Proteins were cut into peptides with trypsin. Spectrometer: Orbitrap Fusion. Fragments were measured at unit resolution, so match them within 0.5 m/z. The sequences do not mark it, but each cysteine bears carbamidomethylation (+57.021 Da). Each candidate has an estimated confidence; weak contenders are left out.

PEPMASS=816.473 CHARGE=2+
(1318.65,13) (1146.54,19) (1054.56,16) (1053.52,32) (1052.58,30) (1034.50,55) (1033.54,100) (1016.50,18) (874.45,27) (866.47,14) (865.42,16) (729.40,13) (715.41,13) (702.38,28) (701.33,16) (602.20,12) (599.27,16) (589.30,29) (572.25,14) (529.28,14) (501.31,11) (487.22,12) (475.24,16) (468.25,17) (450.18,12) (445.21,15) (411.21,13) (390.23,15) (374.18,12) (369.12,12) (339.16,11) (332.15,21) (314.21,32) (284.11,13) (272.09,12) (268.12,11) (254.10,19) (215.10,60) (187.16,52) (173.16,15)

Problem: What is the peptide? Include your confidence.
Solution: {"TLVATLPAYLNGLTGK": 0.99}

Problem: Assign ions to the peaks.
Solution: 475.24 -> y5+ | 589.30 -> y6+ +N | 702.38 -> y7+ +L | 865.42 -> y8+ +Y | 1033.54 -> y10+ +PA | 1146.54 -> y11+ +L | 1318.65 -> y13+ +AT | 215.10 -> b2+ +TL | 314.21 -> b3+ +V | 599.27 -> b6+ +ATL | 572.25 -> y6-NH3+ | 1016.50 -> y10-NH3+ | 468.25 -> b5-H2O+ | 187.16 -> a2+ | 1034.50 -> y10+ isotope

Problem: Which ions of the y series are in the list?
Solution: y5, y6, y7, y8, y10, y11 and y13.

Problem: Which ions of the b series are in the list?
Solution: b2, b3 and b6.

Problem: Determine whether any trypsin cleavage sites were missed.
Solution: Missed sites: 0.